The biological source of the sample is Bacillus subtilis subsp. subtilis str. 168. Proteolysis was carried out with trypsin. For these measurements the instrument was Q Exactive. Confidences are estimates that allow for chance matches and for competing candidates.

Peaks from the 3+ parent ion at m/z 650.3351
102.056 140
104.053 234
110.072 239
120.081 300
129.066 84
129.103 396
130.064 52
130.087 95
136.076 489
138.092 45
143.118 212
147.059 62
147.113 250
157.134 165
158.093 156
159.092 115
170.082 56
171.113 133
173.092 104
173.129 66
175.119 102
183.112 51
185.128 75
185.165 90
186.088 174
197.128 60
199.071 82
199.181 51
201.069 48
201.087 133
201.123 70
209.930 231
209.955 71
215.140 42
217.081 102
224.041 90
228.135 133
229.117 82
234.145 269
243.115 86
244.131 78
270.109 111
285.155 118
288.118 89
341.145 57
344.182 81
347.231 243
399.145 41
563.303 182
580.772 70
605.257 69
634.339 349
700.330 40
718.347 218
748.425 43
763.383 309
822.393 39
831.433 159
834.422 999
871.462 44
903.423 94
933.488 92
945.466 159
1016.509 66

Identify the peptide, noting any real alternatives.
{"MN[+0.9840]KTELINAVAEASELSK": 0.95}

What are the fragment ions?
102.056	immonium E
104.053	immonium M
129.103	y1-H2O
130.087	y1-NH3
143.118	int(AV-CO)
147.113	y1
158.093	int(NA-CO)
171.113	int(AV)
173.092	int(AE-CO)
173.129	int(LS-CO)
183.112	int(LS-H2O)
186.088	int(NA)
199.071	int(SE-H2O)
201.087	int(AE)
201.123	int(LS)
217.081	int(SE)
228.135	int(IN)
234.145	y2
244.131	int(N[+0.9840]K)
270.109	int(EAS-H2O)
285.155	int(NAV)
288.118	int(EAS)
344.182	int(TEL)
347.231	y3
563.303	y5
605.257	b5
634.339	y6
700.330	b6-H2O
718.347	b6
763.383	y7
831.433	b7
834.422	y8
933.488	y9
945.466	b8
1016.509	b9

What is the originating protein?
DNA-binding protein HU 1 (hbs, P08821), residues 1 to 18.